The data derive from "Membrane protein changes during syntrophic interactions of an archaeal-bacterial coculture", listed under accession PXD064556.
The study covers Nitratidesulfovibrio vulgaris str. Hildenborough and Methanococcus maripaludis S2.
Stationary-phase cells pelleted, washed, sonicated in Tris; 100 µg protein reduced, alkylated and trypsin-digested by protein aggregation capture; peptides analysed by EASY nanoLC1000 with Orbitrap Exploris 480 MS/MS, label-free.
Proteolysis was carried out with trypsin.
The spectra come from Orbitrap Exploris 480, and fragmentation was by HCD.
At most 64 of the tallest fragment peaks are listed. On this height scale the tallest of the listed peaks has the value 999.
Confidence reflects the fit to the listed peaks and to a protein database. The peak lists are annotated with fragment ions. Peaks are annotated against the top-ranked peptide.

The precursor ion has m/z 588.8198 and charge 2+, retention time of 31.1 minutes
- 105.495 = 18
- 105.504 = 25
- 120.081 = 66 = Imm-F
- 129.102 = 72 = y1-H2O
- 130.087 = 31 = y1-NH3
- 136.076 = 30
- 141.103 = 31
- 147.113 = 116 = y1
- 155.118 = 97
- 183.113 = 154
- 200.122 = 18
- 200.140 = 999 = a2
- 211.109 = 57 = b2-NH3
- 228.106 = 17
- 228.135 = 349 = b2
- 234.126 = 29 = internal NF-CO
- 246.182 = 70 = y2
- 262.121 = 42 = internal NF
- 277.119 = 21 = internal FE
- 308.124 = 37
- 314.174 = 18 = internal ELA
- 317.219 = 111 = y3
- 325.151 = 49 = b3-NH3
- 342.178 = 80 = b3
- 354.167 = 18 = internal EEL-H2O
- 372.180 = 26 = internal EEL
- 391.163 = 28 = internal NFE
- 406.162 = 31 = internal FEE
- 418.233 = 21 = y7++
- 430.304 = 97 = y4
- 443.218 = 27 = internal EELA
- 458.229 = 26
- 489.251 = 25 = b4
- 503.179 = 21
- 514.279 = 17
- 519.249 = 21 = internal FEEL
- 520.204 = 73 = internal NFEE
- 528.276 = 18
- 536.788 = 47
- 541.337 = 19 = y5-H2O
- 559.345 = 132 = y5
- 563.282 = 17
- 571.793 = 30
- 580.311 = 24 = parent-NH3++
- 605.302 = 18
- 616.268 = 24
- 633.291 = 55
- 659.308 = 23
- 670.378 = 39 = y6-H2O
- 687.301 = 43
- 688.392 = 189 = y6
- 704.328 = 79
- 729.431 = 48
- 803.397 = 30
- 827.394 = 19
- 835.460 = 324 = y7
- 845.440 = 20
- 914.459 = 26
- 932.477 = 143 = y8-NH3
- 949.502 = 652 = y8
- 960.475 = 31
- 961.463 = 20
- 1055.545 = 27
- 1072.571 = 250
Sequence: NLNFEELAVK
Confidence in the match: 99%
Also possible: nothing close
Modifications: none
Chemical formula: C53H85N13O17
Monoisotopic mass: 1175.6186 Da
Mass error: +5.4 ppm
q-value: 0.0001
Protein's organism: Methanococcus maripaludis
Measured neutral mass: 1175.625 Da
Order not shown by the fragments: N1-L2